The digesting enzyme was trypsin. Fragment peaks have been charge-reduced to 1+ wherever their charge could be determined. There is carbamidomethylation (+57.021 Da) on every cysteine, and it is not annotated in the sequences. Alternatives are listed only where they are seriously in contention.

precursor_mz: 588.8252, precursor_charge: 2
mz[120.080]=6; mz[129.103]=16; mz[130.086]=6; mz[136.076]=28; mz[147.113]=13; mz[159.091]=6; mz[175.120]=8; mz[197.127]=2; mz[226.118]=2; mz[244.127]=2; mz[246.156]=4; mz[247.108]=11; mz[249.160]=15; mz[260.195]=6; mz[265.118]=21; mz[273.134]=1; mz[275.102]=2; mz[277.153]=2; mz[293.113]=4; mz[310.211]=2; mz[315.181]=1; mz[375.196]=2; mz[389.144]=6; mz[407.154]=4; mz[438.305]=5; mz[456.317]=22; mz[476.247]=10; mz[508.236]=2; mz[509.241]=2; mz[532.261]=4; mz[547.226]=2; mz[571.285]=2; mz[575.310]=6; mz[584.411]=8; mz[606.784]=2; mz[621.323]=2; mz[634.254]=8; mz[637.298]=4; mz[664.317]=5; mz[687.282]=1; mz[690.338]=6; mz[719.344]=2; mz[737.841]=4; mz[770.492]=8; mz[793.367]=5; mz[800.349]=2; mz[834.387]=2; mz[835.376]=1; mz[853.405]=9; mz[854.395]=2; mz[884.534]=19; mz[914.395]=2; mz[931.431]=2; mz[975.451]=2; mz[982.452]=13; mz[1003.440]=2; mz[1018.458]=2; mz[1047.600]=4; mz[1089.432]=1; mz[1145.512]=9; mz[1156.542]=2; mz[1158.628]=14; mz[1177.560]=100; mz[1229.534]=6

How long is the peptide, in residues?
The peptide is 9 residues long.

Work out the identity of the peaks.
129.103 = y1-H2O, 130.086 = y1-NH3, 136.076 = immonium Y, 147.113 = y1, 159.091 = immonium W, 260.195 = y2, 265.118 = a2, 275.102 = b2-H2O, 293.113 = b2, 310.211 = internal PVL, 389.144 = b3-H2O, 407.154 = b3, 438.305 = y4-H2O, 456.317 = y4, 584.411 = y5, 770.492 = y6, 884.534 = y7, 1047.600 = y8

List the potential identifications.
EYNWKPVLK - very strong

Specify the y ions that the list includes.
y1, y2, y4, y5, y6, y7 and y8.